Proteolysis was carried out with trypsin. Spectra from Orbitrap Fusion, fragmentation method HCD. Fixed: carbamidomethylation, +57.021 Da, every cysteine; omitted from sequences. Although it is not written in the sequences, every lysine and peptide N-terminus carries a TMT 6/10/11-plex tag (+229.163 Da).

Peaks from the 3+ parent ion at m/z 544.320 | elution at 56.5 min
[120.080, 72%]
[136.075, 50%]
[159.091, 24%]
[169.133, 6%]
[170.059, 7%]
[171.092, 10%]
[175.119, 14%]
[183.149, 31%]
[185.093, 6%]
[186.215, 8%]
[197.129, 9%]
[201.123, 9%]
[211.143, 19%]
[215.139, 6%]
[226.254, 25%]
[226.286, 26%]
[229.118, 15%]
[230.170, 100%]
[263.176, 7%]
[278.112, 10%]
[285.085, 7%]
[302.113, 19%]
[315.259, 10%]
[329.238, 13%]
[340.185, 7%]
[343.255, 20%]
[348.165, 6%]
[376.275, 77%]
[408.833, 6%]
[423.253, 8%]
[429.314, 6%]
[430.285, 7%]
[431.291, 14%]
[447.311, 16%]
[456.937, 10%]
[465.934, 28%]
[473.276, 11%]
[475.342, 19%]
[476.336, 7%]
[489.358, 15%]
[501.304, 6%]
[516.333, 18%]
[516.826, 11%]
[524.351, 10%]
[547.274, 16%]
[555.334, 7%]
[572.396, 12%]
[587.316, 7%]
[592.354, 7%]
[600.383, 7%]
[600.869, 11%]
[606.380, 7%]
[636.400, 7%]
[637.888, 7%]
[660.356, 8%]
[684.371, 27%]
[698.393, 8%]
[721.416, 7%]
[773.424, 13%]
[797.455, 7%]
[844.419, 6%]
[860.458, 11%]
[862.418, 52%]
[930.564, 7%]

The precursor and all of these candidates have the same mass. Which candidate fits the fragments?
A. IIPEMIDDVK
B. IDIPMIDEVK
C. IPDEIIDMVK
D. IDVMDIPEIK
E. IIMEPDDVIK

Select C (IPDEIIDMVK).

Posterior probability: 99%
Marked peaks: 376.275 [y_1]; 475.342 [y_2]; 606.380 [y_3]; 721.416 [y_4]; 343.255 [b_1]; 555.334 [b_3]; 684.371 [b_4]; 797.455 [b_5]; 930.564 [y_6-17]; 587.316 [y_8-18^2]; 315.259 [a_1]; 230.170 [intact tag]